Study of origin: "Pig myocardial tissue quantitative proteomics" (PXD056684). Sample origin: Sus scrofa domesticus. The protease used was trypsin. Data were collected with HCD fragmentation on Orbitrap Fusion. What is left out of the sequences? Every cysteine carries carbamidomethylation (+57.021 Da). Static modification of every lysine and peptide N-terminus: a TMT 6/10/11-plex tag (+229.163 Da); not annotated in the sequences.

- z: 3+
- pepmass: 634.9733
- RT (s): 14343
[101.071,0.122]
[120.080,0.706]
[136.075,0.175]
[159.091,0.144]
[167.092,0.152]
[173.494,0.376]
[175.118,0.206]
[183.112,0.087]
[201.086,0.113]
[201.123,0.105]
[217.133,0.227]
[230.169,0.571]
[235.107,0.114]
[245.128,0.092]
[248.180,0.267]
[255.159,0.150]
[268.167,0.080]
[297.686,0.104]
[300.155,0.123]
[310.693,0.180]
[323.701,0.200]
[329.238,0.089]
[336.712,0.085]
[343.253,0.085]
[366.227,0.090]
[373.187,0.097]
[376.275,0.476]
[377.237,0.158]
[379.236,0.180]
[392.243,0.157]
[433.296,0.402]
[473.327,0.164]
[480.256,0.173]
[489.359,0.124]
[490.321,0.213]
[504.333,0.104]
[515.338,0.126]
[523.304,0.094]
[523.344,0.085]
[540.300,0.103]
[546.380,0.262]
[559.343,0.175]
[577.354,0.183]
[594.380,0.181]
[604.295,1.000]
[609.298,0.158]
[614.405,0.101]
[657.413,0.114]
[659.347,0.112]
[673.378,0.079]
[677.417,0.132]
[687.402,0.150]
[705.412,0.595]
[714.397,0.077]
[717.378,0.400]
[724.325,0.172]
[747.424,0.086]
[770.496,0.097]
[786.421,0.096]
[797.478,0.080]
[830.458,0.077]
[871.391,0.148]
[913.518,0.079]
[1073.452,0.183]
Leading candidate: VCDLLSDFDEFSAR
ID confidence: 99%
Mods: only the fixed ones | Elemental formula: C80[13C]4H128N19[15N]O28S | Theoretical neutral mass: 1901.9032 Da | Precursor mass error: -2.7 ppm | Explained intensity: 32% | Bonds covered: 9 of 13 | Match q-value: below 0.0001 | Observed mass: 1901.898 Da | Residues whose order the peaks leave open: C2-D3, S6-D7, F11-A13
Fragment assignments: 120.080 immonium F | 175.118 y1 | 230.169 intact tag | 329.238 b1 | 480.256 y4 | 604.295 b3 | 609.298 y5 | 717.378 b4 | 724.325 y6 | 830.458 b5 | 871.391 y7 | 1073.452 y9